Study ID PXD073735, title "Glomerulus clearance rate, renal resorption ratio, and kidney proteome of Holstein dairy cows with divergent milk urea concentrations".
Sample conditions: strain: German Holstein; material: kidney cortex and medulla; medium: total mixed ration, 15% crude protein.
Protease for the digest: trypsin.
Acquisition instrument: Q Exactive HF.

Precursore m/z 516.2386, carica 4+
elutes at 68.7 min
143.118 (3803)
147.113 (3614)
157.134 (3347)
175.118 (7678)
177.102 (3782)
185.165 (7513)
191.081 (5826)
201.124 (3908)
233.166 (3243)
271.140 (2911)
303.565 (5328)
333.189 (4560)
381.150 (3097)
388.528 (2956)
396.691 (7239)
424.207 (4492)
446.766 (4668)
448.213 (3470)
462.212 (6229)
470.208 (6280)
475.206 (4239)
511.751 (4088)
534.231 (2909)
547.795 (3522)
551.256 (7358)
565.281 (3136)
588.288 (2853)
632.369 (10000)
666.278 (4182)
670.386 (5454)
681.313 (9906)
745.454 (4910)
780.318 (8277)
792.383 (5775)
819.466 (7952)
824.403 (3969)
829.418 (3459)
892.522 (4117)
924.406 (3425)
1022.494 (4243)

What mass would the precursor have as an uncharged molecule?
Computed: 2060.925 Da. Method: (m/z − 1.00728) × 4.

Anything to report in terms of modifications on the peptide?
Yes. Reportable: oxidation on M11 and dioxidation on W14.

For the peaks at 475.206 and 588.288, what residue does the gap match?
Delta = 113.082; match: leucine or isoleucine (L/I) (residue mass 113.084).

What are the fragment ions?
175.12 y1 +R
333.19 y3 +SA
551.26 y4 +W(diox)
666.28 y5 +D
780.32 y6 +N
475.21 b4
588.29 b5 +I
792.38 b7 +FG
396.69 b7(2+)
462.21 b8(2+) +M
1022.49 b9 +V
511.75 b9(2+)
534.23 y4-NH3

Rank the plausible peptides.
AHEHIFGMVLM(ox)NDW(diox)SAR (85%)

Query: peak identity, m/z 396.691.
At m/z 396.691: b7(2+), corresponding to the first 7 residues (AHEHIFG), charge 2+.

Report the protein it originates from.
Fumarylacetoacetase (FAH, A5PKH3), residues 221 to 237 (other genes whose proteins hold it: 1).

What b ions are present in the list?
b4, b5, b7, b8 and b9.